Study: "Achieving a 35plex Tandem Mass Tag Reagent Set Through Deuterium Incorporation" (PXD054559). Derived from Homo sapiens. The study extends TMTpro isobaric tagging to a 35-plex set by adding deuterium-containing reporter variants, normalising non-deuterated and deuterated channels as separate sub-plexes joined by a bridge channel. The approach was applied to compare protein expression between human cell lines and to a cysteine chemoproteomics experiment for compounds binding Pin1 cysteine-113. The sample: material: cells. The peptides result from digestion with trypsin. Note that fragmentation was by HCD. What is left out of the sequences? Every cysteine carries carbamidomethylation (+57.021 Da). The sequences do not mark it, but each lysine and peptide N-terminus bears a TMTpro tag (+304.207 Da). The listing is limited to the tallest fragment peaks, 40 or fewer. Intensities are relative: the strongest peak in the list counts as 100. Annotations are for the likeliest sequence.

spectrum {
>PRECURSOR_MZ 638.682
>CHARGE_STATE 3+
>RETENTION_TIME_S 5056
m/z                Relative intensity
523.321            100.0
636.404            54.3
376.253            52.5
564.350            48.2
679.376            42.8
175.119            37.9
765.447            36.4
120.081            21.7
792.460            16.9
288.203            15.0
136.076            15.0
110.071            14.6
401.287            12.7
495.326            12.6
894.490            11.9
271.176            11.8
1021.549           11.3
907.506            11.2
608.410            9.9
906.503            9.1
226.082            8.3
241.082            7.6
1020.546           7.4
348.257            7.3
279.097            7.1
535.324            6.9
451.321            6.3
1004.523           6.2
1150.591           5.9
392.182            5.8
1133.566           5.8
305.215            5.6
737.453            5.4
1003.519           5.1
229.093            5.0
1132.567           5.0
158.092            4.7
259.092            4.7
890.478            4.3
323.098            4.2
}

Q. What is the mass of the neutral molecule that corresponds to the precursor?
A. The neutral mass is 1913.024 Da, from (m/z − 1.00728) × 3.

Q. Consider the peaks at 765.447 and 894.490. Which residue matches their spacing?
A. Taking the difference yields 129.043, in agreement with glutamate (E), residue mass 129.043.

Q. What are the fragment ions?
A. {"y1 +R": 175.119, "y2 +I": 288.203, "y3 +I": 401.287, "y4 +Y": 564.350, "y5 +D": 679.376, "y6 +L": 792.460, "y7 +N": 906.503, "y8 +N": 1020.546, "b1 +A": 376.253, "b2 +F": 523.321, "b3 +L": 636.404, "b4 +E": 765.447, "b5 +E": 894.490, "y1-NH3": 158.092, "y2-NH3": 271.176, "y8-NH3": 1003.519, "y9-NH3": 1132.567, "a1": 348.257, "a2": 495.326, "a3": 608.410, "a4": 737.453, "internal-NN": 229.093, "internal-EE-H2O": 241.082, "internal-EE": 259.092, "internal-DY": 279.097, "internal-LDY": 392.182, "imm(F)": 120.081, "imm(Y)": 136.076, "whole tag": 305.215, "y8-NH3 isotope": 1004.523, "y9-NH3 isotope": 1133.566}

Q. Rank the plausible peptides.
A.
- AFLEENNLDYIIR (0.99)

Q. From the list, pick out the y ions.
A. y1, y2, y3, y4, y5, y6, y7 and y8.

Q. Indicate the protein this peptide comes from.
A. Serine/threonine-protein phosphatase 5 (PPP5C, P53041), residues 413 to 425.